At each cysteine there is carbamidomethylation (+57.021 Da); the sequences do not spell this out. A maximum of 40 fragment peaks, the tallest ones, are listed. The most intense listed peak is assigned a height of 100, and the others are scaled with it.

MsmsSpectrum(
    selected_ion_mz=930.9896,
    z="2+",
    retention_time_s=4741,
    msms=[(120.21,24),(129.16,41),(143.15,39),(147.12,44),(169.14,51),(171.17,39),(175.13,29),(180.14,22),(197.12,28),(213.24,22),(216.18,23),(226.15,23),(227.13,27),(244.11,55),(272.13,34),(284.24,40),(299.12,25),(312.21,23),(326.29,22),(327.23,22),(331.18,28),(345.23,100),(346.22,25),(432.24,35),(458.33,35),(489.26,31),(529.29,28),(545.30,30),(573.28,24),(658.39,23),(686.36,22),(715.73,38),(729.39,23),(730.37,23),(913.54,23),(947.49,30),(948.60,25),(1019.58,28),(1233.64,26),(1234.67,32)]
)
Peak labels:
m/z 147.12: y1 +K
m/z 345.23: y3 +PT
m/z 458.33: y4 +L
m/z 545.30: y5 +S
m/z 658.39: y6 +L
m/z 729.39: y7 +A
m/z 947.49: y9 +AF
m/z 1233.64: y12 +SQA
m/z 715.73: y14 2+ +PV
m/z 432.24: b4
m/z 529.29: b5 +P
m/z 129.16: y1-H2O
m/z 327.23: y3-H2O
m/z 171.17: b2-H2O
m/z 299.12: b3-H2O
m/z 120.21: imm. F
Putative IDs:
  TSQDPVSQAAFALSLPTK (confidence 0.98)
Modified residues: none; Elemental formula: C82H133N21O28; Calculated monoisotopic mass: 1859.9629 Da; Matched intensity: 45%; Backbone bonds with an ion: 10 of 17; Measured neutral mass: 1859.965 Da

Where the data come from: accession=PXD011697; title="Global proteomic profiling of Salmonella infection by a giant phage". The analysed material came from Salmonella phage SPN3US. Experimental condition: material: cells; medium: M9CA medium with glucose. The sample was digested using trypsin. The data come from Orbitrap Fusion Lumos. MS2 resolution: low (0.5 m/z tolerance).